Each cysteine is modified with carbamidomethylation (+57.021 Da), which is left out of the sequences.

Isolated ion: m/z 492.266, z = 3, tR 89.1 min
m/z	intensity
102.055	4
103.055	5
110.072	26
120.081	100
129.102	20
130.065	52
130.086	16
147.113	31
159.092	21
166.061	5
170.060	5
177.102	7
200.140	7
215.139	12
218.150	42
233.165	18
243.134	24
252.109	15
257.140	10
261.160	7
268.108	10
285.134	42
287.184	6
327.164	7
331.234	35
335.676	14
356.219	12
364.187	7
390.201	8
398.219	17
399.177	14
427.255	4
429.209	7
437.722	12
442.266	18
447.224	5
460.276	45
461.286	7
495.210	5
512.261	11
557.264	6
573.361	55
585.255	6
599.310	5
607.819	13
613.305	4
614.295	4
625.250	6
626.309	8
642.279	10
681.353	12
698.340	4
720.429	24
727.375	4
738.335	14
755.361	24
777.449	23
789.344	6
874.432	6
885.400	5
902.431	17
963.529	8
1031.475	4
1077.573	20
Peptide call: IFHNWGFLELAK
ID confidence: 99%
Other possibilities: none in contention
Modifications: none | Molecular formula: C73H103N17O16 | Calculated mass: 1473.7769 Da | Share of listed intensity explained: 81% | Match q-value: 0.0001 | Order not fixed by the main ion series: none
Assignments: imm. F 120.081, y5 573.361, y4 460.276, y2 218.150, int. FH 285.134, y3 331.234, y1 147.113, imm. H 110.072, b6 755.361, y6 720.429, int. LE 243.134, y7 777.449, imm. W 159.092, y1-H2O 129.102, y9 1077.573, a2 233.165, y4-H2O 442.266, b7 902.431, b3 398.219, y1-NH3 130.086, int. HN 252.109, int. FHN 399.177, b6-NH3 738.335, y10++ 607.819, int. LEL 356.219, y11++ 681.353, int. LE-CO 215.139, b4 512.261, int. FH-CO 257.140, y8 963.529, int. FLE 390.201, b2 261.160, y2-H2O 200.140, y5++ 287.184, int. FHNW 585.255, a7 874.432, b7-NH3 885.400, int. GFLE 447.224, y10-NH3++ 599.310, int. HNWG 495.210, imm. E 102.055, b5 698.340, int. LELA 427.255

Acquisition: This one is from Methylocystis hydrogenophila. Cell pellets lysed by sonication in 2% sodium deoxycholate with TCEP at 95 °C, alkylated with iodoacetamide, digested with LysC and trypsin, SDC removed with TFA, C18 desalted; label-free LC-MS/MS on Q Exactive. Recorded for this sample: strain: SC2; material: cells. Digestion was done with trypsin. Mass spectrometer used: Q Exactive.